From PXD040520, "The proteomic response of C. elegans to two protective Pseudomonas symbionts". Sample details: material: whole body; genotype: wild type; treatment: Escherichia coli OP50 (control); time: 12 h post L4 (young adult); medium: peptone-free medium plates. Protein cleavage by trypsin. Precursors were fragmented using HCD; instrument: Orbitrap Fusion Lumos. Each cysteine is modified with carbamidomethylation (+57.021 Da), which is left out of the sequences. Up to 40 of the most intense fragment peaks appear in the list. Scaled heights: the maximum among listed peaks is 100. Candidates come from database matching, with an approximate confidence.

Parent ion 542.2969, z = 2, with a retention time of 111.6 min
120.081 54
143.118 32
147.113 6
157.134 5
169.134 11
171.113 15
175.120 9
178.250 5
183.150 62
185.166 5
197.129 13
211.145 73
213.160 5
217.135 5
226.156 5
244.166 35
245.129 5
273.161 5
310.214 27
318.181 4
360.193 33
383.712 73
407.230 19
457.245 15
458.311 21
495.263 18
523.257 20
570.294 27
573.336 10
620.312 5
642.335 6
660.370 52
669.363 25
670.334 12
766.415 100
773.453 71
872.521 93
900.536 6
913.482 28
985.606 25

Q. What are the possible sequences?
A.
1. GIFPVYYPK (prob. 0.99)

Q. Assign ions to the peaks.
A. 766.415 = y(6), 383.712 = y(6)(2+), 120.081 = imm F, 244.166 = y(2), 360.193 = internal PVY, 143.118 = a(2), 913.482 = y(7), 570.294 = y(4), 669.363 = y(5), 523.257 = internal PVYY, 407.230 = y(3), 171.113 = b(2), 457.245 = y(7)(2+), 197.129 = internal PV, 169.134 = internal PV-CO, 147.113 = y(1), 217.135 = internal FP-CO, 620.312 = internal PVYYP, 226.156 = y(2)-H2O, 245.129 = internal FP, 318.181 = b(3)

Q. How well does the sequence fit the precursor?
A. The calculated m/z equals 542.2973; accordingly, the error equals -0.8 ppm.

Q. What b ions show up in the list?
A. b2 and b3.

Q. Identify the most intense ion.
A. The ion at m/z 766.415 is y(6), corresponding to the last 6 residues (PVYYPK), charge 1+.

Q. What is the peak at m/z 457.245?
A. mz=457.245; ion=y(7)(2+); description=the last 7 residues (FPVYYPK), charge 2+